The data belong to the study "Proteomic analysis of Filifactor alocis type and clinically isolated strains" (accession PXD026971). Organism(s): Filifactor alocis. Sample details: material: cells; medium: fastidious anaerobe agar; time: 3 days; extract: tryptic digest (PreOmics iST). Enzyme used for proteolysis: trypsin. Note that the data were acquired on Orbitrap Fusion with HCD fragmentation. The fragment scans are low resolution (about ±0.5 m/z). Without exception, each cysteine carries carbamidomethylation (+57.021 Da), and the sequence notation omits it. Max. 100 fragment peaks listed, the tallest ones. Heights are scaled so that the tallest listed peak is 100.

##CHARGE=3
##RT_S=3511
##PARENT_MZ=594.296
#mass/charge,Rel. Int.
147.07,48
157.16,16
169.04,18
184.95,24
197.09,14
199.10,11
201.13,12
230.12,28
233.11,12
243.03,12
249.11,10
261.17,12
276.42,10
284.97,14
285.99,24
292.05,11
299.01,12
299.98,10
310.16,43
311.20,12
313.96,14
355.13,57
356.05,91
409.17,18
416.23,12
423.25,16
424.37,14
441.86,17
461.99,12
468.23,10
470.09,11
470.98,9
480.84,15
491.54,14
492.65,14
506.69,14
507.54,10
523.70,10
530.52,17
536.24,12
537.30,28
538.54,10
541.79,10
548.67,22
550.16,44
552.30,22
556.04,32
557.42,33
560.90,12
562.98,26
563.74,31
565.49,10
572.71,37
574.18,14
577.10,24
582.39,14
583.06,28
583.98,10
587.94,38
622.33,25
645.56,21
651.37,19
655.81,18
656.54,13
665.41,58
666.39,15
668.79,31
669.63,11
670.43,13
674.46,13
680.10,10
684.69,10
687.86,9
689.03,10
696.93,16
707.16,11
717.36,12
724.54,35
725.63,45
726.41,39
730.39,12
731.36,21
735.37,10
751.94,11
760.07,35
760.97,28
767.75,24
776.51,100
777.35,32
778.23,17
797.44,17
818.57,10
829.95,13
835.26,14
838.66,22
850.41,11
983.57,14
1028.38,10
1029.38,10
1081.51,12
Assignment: DNTNSREEGIIEIYK
Chance of being right: 0.99
PTMs: none
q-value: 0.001
From protein: DNA-directed RNA polymerase subunit beta (rpoB, E8RK56)
Organism: Filifactor alocis
Observed mass: 1779.866 Da
Order not shown by the fragments: S5-I10
Labelled peaks: 147.07 is y1; 230.12 is b2; 310.16 is y2; 423.25 is y3; 552.30 is y4; 556.04 is y14+++; 665.41 is y5; 666.39 is y5 iso1; 668.79 is y11++; 680.10 is b12++; 725.63 is y12++; 776.51 is y13++